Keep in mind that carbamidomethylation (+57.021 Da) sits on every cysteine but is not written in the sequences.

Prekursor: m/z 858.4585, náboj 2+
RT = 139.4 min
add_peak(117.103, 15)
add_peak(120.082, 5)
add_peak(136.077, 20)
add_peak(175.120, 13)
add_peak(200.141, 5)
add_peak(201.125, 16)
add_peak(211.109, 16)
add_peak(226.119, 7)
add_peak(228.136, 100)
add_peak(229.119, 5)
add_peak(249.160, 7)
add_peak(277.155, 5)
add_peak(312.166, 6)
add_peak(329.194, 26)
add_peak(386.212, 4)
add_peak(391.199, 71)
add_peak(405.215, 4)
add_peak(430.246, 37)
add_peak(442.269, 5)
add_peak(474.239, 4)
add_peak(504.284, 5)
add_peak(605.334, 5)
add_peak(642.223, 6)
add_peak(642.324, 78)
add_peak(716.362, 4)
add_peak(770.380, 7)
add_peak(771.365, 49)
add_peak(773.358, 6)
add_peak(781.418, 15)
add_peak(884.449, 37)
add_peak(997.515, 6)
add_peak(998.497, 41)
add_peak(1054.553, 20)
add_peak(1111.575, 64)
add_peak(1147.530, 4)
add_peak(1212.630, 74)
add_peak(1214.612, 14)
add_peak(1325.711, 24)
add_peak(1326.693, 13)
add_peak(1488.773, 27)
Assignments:
175.120: y1 +R
329.194: y3 +PG
430.246: y4 +T
642.324: y6 +PD
771.365: y7 +E
884.449: y8 +I
1054.553: y10 +GL
1111.575: y11 +G
1212.630: y12 +T
1325.711: y13 +L
1488.773: y14 +Y
228.136: b2 +VQ
391.199: b3 +Y
504.284: b4 +L
605.334: b5 +T
312.166: y3-NH3
211.109: b2-NH3
200.141: a2
249.160: int YL-CO
277.155: int YL
405.215: int QYL
136.077: immonium Y
Sequence: VQYLTGGLIEPDTPGR [99%]
Mods: none
Formula: C76H122N20O25
Error: +7.8 ppm
Backbone bonds with an ion: 11 of 15
Measured neutral mass: 1714.902 Da
Order taken from the database: V1-Q2, G7-L8, P11-D12, P14-G15

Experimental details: The sample was prepared from Homo sapiens. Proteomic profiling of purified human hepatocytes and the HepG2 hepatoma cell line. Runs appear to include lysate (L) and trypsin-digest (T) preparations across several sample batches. Experimental condition: method: Q Exactive, LC-MS/MS. For these spectra the fragmentation method was HCD.